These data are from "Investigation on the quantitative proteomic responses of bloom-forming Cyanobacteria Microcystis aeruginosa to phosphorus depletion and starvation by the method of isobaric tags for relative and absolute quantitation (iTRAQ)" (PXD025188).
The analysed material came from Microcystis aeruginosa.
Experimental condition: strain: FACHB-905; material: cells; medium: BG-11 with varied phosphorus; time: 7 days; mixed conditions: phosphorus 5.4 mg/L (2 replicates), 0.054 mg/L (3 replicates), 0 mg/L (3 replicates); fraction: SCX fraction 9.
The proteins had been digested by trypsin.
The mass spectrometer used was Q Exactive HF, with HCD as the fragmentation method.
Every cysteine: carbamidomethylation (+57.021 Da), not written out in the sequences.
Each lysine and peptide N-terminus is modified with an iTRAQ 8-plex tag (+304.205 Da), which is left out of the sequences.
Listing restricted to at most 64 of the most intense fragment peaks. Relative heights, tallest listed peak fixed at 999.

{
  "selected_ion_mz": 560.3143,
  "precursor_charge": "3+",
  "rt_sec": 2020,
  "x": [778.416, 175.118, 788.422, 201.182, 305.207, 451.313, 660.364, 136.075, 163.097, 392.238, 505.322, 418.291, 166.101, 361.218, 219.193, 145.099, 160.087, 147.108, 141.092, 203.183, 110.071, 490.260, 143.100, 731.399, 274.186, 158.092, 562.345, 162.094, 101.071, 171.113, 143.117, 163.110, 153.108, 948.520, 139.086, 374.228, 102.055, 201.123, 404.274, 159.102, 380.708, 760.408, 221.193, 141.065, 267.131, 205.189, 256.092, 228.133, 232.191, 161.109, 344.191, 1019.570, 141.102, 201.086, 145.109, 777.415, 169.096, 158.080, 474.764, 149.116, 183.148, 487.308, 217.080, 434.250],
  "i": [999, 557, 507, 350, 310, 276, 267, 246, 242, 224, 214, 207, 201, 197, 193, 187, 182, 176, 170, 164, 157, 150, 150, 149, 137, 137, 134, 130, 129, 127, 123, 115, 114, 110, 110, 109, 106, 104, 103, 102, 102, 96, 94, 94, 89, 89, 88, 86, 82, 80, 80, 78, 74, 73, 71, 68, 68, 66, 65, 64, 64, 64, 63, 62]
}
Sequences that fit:
1. SLGTDIGAVAQ[Deamidated]SVR (near certain)
Matched intensity: 41%
Backbone bonds with an ion: 11 of 13
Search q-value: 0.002
From protein: Allophycocyanin alpha chain (apcA, B0JRU9)
Location: 118-131
Species: Microcystis aeruginosa
Neutral mass: 1677.921 Da
Order taken from the database: T4-D5, V9-A10
Interpreted peaks: 158.09 (y(1)-17), 175.12 (y(1)), 228.13 (internal-GAV), 274.19 (y(2)), 344.19 (y(3)-17), 361.22 (y(3)), 392.24 (b(1)), 487.31 (b(2)-18), 490.26 (y(4)), 505.32 (b(2)), 562.35 (b(3)), 660.36 (y(6)), 731.40 (y(7)), 760.41 (b(5)-18), 778.42 (b(5)), 788.42 (y(8)), 948.52 (b(7)), 1019.57 (b(8))